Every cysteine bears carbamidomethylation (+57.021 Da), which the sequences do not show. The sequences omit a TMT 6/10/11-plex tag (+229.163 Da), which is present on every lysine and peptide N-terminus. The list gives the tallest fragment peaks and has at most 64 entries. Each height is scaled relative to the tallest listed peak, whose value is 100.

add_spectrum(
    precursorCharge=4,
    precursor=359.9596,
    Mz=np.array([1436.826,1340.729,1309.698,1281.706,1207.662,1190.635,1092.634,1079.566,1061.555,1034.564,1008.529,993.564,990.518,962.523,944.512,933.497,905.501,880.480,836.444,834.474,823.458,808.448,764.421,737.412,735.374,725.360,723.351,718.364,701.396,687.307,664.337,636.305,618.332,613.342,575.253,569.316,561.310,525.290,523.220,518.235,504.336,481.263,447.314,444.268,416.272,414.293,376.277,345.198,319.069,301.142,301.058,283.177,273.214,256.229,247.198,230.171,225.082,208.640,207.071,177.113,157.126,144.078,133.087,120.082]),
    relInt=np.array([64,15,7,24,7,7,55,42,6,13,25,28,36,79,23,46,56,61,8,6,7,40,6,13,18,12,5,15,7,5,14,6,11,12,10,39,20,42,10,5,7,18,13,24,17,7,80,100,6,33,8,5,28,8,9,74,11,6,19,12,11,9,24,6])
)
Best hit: no confident match
Neutral mass: 1435.809 Da

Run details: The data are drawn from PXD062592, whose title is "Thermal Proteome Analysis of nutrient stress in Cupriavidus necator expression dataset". In terms of species, the sample is from Cupriavidus necator H16. Experimental condition: strain: H16; material: cells. Enzyme: trypsin. Measured on Q Exactive. Processing: isotope clusters collapsed and converted to charge 1; other peaks left as measured.